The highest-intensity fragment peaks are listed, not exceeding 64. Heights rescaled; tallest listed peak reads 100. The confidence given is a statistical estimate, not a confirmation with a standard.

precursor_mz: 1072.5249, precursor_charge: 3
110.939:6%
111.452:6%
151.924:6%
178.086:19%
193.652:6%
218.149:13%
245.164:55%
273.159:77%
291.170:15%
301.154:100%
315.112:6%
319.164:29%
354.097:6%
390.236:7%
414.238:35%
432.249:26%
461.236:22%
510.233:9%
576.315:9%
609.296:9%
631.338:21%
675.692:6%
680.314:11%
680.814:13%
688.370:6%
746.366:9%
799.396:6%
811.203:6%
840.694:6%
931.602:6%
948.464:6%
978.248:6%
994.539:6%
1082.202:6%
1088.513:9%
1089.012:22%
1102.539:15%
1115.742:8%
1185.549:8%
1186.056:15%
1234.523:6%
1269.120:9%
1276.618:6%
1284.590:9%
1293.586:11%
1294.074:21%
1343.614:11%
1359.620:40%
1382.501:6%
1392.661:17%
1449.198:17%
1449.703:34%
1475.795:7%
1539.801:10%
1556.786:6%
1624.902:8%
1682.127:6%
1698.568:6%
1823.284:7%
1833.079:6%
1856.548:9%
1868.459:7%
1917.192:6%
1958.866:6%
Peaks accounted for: b2-H2O = 301.15; y13 = 1359.62; b3-H2O = 414.24; y27++ 13C = 1449.70; b2 = 319.16; b3 = 432.25; y4 = 461.24; y20++ 13C = 1089.01; y6 = 631.34; a1 = 178.09; y26++ = 1392.66; y27++ = 1449.20; a2 = 291.17; y11 = 1102.54; y22++ 13C = 1186.06; y2 = 218.15; y13++ 13C = 680.81; y24++ = 1293.59; y13++ = 680.31; y7 = 746.37; y20++ = 1088.51; b23-NH3++ = 1284.59; y22++ = 1185.55; internal-PLEGYK = 688.37; internal-PC[Carbamidomethyl]G = 315.11
Match: [Acetyl]-YLIVVTDGHPLEGYKEPC[Carbamidomethyl]GGLEDAVNEAK
P(correct): 90%
PTMs: acetylation on the N-terminus and carbamidomethylation on C18
Calculated monoisotopic mass: 3214.5492 Da
Protein match: Collagen alpha-1(VI) chain (COL6A1, P12109)
Location: 152-180
Organism: Homo sapiens
Neutral mass: 3214.553 Da

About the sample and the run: Sample source (organism): Homo sapiens. Experimental condition: clinical group: histologically normal; time: adult; material: testis; extract: SDS-PAGE gel protein fractionation; method: gel fractionation, LTQ Orbitrap Elite; fraction: 07. The proteins underwent trypsin digestion. Fragmentation was done with HCD.